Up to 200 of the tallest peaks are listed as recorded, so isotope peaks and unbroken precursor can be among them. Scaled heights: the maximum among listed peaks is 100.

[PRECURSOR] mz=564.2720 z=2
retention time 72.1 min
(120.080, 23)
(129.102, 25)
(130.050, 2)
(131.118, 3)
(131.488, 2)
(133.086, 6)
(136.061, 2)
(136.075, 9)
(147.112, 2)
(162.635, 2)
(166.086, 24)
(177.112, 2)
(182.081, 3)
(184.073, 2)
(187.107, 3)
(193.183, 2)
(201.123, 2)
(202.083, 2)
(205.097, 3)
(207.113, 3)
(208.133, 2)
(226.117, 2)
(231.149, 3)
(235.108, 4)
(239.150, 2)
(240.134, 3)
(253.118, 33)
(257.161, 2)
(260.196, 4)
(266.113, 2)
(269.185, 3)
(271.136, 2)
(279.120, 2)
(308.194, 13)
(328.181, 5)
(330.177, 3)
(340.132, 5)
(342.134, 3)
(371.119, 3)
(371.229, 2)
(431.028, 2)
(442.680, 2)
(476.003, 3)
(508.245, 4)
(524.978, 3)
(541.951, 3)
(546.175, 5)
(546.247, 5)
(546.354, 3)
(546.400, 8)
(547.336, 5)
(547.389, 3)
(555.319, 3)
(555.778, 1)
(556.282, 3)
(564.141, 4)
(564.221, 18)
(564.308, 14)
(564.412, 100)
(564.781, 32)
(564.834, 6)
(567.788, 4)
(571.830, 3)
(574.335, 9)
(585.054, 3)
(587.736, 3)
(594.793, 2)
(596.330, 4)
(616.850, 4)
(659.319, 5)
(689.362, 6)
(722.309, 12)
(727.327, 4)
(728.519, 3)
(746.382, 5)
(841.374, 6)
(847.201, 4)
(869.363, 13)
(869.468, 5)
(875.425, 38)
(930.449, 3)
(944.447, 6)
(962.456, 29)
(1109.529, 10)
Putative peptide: KQFGIDGESF
ID confidence: high, 99%
Mods: none; Elemental formula: C51H74N12O17; Theoretical neutral mass: 1126.5295 Da; Precursor error: -0.0 ppm; Share of listed intensity explained: 30%; Bonds covered: 6 of 9; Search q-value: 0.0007; Protein: RNA 3'-terminal phosphate cyclase-like protein (RCL1, Q9Y2P8); Residues: 141-150; Measured neutral mass: 1126.529 Da; Stretches of unproven order: K1-Q2, F3-I5
Fragment ions: y1 at 166.09 | y2 at 253.12 | b2 at 257.16 | b5 at 574.34 | b6 at 689.36 | b7 at 746.38 | b8 at 875.43 | b9 at 962.46 | y2-H2O at 235.11 | b2-H2O at 239.15 | b2-NH3 at 240.13 | b9-H2O at 944.45 | int(FG) at 205.10 | immonium F at 120.08

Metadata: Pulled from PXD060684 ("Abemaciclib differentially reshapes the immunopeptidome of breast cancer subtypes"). The origin of the sample is Homo sapiens. Sample details: strain: CAMA-1; material: cell line; health: breast adenocarcinoma (HR+); treatment: abemaciclib. Digestion enzyme: none used. Measured on LTQ FT.